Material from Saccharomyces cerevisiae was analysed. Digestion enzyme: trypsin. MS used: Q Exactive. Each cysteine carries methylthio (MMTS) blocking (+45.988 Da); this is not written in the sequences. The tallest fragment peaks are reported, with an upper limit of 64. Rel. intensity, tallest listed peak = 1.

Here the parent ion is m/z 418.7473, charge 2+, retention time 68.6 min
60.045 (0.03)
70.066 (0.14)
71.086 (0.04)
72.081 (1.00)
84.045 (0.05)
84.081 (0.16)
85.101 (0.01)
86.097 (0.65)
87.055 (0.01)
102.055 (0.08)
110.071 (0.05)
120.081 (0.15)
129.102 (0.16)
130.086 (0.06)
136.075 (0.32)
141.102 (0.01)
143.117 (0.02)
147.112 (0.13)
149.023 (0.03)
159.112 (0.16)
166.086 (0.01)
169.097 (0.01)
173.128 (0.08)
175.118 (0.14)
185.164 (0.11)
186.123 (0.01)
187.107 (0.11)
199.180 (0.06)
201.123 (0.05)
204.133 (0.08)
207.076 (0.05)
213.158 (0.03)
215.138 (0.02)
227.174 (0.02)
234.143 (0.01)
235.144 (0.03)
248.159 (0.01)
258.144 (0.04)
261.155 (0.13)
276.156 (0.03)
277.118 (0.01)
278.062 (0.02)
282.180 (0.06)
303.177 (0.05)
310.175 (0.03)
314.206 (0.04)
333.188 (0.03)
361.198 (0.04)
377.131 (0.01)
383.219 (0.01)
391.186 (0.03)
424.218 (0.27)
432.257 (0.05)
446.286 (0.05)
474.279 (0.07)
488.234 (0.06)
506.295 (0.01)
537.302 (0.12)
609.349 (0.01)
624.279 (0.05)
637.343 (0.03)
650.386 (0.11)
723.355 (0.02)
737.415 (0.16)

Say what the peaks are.
60.045 [imm. S] | 72.081 [imm. V] | 84.081 [imm. K-NH3] | 86.097 [imm. L/I] | 129.102 [y1-H2O] | 130.086 [y1-NH3] | 136.075 [imm. Y] | 147.112 [y1] | 159.112 [a2] | 169.097 [b2-H2O] | 173.128 [int. SL-CO] | 186.123 [y2-H2O] | 187.107 [b2] | 199.180 [int. LI-CO] | 201.123 [int. SL] | 204.133 [y2] | 227.174 [int. LI] | 261.155 [y3] | 282.180 [b3-H2O] | 314.206 [int. SLI] | 424.218 [y4] | 537.302 [y5] | 650.386 [y6] | 737.415 [y7]

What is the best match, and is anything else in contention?
VSLIYGGK, probability 99%
Another precursor seems to contribute: RFGIYEPDEK (3+), giving 276.156 [y2] | 361.198 [b3] | 474.279 [b4] | 488.234 [y4] | 637.343 [b5]